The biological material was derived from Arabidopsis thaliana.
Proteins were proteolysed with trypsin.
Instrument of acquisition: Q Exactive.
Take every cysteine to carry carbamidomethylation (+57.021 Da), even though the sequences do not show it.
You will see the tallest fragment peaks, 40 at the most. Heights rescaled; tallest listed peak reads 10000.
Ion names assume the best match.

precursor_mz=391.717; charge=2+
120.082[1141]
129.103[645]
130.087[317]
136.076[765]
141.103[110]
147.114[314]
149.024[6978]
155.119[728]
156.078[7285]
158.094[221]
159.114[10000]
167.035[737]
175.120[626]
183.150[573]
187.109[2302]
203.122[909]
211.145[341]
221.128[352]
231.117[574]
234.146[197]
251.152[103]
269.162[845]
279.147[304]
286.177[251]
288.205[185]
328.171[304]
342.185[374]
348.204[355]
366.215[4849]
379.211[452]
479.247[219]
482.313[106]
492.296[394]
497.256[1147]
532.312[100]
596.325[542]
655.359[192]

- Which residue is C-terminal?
  Histidine (H)

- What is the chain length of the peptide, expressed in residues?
  Number of residues: 7.

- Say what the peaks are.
  156.078: y1 +H, 269.162: y2 +L, 366.215: y3 +P, 497.256: y4 +M, 596.325: y5 +V, 348.204: y6++ +V, 187.109: b2 +SV, 286.177: b3 +V, 251.152: y2-H2O, 479.247: y4-H2O, 159.114: a2, 183.150: internal PL-CO, 203.122: internal VM-CO, 211.145: internal PL, 231.117: internal VM, 328.171: internal VMP, 342.185: internal MPL

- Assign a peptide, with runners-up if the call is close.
  SVVMPLH (very high)

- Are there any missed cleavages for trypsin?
  None present.